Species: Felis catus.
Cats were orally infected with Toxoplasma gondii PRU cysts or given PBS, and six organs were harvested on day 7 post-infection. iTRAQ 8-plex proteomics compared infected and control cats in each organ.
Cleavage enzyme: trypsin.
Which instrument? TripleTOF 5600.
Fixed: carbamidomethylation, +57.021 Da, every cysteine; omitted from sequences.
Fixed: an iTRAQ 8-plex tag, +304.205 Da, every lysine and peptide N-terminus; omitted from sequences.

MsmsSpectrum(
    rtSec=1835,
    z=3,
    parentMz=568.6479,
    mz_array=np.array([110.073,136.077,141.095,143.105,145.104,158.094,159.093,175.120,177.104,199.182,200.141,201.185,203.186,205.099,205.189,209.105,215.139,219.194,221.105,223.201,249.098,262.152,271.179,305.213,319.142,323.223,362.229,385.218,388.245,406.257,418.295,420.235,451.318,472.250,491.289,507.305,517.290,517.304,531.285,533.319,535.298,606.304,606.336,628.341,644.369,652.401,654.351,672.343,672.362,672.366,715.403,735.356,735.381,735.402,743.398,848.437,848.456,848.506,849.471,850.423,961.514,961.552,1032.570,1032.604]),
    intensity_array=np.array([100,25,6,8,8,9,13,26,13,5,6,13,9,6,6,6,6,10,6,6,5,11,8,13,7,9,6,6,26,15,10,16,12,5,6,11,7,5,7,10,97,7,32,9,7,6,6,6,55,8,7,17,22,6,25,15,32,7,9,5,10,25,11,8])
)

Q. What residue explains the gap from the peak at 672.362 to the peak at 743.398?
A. The two peaks differ by 71.036; this matches alanine (A), residue mass 71.037.

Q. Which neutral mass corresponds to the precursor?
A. It is 1702.922 Da, since (m/z − 1.00728) × 3 gives that value.

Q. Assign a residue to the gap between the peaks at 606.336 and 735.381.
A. Measured gap 129.045 versus residue mass 129.043: a match to glutamate (E).

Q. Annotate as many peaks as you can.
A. 110.073 is imm. H, 535.298 is b2, 672.362 is b3, 848.456 is y7, 606.336 is y5, 175.120 is y1, 743.398 is b4, 961.552 is y8, 735.381 is y6, 406.257 is b1, 177.104 is int(GF-CO), 305.213 is intact tag, 507.305 is a2, 1032.570 is y9, 158.094 is y1-NH3, 271.179 is y2-NH3, 715.403 is a4, 517.290 is b2-H2O, 644.369 is a3, 319.142 is int(GFN), 209.105 is int(HA), 205.099 is int(GF), 385.218 is y3-NH3, 654.351 is b3-H2O

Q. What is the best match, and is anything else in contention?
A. {"TEHALLEGFNIR": "99%"}